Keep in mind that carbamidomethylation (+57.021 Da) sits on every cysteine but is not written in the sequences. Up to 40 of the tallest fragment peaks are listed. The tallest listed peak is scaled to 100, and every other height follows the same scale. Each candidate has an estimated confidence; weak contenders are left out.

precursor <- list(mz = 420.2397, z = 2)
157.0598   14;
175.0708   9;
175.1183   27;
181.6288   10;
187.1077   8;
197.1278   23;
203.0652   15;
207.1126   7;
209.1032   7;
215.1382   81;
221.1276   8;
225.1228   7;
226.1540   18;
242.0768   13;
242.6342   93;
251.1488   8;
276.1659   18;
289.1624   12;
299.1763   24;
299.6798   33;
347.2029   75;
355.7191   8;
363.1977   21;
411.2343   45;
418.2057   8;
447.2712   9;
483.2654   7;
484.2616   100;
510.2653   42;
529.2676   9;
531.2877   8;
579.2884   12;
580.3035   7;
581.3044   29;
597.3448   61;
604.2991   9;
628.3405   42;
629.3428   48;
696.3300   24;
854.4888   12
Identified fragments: y1+ +R = 175.1183; y2+ +T = 276.1659; y3+ +A = 347.2029; y4+ +H = 484.2616; y4++ = 242.6342; y5+ +L = 597.3448; y5++ = 299.1763; y6++ +L = 355.7191; b2-H2O+ = 225.1228; a2+ = 215.1382; parent-H2O++ = 411.2343; int. HA = 209.1032; int. LH = 251.1488
ID: ELLHATR (99%)
Modifications: none | Calculated mass: 838.4661 Da | Mass error: -1.5 ppm | Backbone bonds with an ion: 6 of 6 | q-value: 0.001 | Species: Saccharomyces cerevisiae | Order not shown by the fragments: none
Probably co-isolated: GSDAFSTR (2+, m/z 420.69): y3+ = 363.1977; y4+ = 510.2653; y5+ = 581.3044; y6+ = 696.3300

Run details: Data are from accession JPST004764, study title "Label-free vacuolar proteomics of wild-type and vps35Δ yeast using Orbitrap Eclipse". The sample was prepared from Saccharomyces cerevisiae. Sample conditions: strain: BY4741; material: isolated vacuoles; genotype: vps35 deletion; time: stationary phase. Protease: trypsin. The instrument was Orbitrap Eclipse, and the fragmentation method was HCD.